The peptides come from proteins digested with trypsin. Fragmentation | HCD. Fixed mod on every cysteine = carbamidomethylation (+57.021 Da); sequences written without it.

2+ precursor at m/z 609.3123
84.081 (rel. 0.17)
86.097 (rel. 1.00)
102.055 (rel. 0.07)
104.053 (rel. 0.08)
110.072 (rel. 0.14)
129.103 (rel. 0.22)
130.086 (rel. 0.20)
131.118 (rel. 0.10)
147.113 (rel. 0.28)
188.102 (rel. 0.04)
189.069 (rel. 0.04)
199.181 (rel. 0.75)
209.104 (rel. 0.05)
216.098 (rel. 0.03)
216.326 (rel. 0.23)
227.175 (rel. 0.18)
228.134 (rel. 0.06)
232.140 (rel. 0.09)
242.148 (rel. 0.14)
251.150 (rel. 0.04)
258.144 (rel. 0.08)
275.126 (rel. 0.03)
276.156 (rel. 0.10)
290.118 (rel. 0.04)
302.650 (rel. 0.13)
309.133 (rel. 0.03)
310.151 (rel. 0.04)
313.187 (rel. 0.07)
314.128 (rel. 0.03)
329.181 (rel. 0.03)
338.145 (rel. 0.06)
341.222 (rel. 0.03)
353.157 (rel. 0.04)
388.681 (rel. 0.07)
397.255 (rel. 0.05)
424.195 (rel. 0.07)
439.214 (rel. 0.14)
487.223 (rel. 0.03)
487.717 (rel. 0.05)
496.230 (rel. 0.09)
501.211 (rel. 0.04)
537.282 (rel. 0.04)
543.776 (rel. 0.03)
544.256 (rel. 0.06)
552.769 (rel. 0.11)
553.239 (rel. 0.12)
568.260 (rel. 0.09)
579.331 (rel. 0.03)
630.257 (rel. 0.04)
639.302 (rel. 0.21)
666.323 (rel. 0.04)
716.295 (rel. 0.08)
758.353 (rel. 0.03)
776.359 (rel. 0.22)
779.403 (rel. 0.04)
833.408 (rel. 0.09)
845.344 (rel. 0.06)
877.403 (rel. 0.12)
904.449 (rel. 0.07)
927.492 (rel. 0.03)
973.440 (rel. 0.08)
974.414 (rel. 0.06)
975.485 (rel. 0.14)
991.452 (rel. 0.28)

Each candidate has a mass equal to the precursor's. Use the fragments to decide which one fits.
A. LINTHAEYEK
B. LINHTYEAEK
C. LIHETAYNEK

It's A: LINTHAEYEK. In terms of matched b and y ions, the counts are 15 for A, 11 for B and 6 for C.

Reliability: confident, 99%
Marked peaks: 84.08 is K-NH3 immonium | 86.10 is L/I immonium | 102.06 is E immonium | 110.07 is H immonium | 129.10 is y1-H2O | 130.09 is y1-NH3 | 147.11 is y1 | 188.10 is internal NT-CO | 199.18 is a2 | 209.10 is internal HA | 216.10 is internal NT | 227.18 is b2 | 228.13 is internal IN | 258.14 is y2-H2O | 276.16 is y2 | 310.15 is internal THA | 329.18 is internal INT | 338.15 is internal HAE | 341.22 is b3 | 353.16 is internal NTH | 388.68 is y6^2 | 424.20 is internal NTHA | 439.21 is y3 | 487.22 is y8-H2O^2 | 487.72 is y8-NH3^2 | 496.23 is y8^2 | 501.21 is internal HAEY | 544.26 is y9-NH3^2 | 552.77 is y9^2 | 568.26 is y4 | 579.33 is b5 | 639.30 is y5 | 758.35 is y6-H2O | 776.36 is y6 | 779.40 is b7 | 877.40 is y7 | 973.44 is y8-H2O | 974.41 is y8-NH3 | 991.45 is y8
Looks chimeric with: IQAAGGTVTADGR [z=2] - 232.14 is y2 | 242.15 is b2 | 313.19 is b3 | 833.41 is y9 | 904.45 is y10 | 975.49 is y11